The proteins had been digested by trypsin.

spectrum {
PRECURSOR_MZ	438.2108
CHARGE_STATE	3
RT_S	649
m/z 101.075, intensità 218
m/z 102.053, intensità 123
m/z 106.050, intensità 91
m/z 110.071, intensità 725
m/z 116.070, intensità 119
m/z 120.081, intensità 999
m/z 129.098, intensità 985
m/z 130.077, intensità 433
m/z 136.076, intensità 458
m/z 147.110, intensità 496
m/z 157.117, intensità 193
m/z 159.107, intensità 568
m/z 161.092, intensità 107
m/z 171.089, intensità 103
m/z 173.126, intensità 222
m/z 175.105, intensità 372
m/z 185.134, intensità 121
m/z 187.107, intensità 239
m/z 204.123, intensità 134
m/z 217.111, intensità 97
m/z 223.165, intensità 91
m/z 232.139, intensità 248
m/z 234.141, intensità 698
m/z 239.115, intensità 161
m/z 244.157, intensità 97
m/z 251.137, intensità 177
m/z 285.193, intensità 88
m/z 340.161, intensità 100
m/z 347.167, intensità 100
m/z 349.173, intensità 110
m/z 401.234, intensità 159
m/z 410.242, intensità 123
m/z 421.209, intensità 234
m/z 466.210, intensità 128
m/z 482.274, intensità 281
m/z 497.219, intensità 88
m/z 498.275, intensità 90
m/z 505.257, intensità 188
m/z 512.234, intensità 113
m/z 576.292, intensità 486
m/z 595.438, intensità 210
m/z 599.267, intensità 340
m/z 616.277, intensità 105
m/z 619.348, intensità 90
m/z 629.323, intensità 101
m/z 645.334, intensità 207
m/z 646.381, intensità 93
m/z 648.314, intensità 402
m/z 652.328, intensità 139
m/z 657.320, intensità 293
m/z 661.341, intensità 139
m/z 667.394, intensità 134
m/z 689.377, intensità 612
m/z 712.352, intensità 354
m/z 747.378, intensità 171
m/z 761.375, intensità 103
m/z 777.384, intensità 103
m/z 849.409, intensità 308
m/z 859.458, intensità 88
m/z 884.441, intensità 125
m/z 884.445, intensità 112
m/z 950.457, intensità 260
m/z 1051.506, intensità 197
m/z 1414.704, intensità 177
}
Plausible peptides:
- NFTTHLSYDSK, almost certain
Modified residues: none | Elemental formula: C58H85N15O20 | Intensity explained: 29% | Cleavages seen: 8 of 10 | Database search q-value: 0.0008 | Residues the ladder does not order: N1-F2, D9-S10
Peak identities: 147.110 is y1, 349.173 is y3, 512.234 is y4, 599.267 is y5, 712.352 is y6, 849.409 is y7, 950.457 is y8, 1051.506 is y9, 340.161 is internal TTH, 110.071 is immonium H, 120.081 is immonium F, 136.076 is immonium Y